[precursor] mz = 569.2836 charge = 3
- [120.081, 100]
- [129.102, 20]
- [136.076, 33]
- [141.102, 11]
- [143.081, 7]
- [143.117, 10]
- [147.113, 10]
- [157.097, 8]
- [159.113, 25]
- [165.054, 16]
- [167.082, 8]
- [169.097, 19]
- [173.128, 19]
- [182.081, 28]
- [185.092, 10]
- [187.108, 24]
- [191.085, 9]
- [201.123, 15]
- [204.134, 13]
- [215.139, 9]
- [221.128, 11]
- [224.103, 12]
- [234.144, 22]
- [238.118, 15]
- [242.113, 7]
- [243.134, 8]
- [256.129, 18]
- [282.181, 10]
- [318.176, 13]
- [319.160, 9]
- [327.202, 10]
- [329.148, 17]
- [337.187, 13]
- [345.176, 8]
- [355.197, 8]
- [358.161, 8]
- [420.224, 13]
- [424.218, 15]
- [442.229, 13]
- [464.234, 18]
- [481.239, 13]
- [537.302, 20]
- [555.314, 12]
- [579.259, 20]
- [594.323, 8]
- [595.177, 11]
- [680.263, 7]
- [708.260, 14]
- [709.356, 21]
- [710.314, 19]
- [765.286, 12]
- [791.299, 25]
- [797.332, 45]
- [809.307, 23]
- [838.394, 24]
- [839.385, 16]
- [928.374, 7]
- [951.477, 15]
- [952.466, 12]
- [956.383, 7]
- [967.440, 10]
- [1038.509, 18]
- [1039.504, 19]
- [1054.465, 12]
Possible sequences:
1) PASVSLPSGISMDTESK	0.99
Modifications: none; Formula: C71H120N18O28S; Explained intensity: 33%; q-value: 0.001; Protein: Zinc finger protein 384 (ZNF384, Q8TF68)
Identified fragments:
- y1-18, 129.102
- a2, 141.102
- y1, 147.113
- b2, 169.097
- int(PSG-18), 224.103
- y2, 234.144
- b3-18, 238.118
- int(PSG), 242.113
- b3, 256.129
- a4, 327.202
- b4-18, 337.187
- y3-18, 345.176
- b4, 355.197
- b5-18, 424.218
- b5, 442.229
- y4, 464.234
- b6-18, 537.302
- b6, 555.314
- y5, 579.259
- y7, 797.332
- y9, 967.440
- y10, 1054.465

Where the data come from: The analysed material came from Homo sapiens. The digesting enzyme was trypsin. The instrument in this experiment was Q Exactive; ions were fragmented by HCD.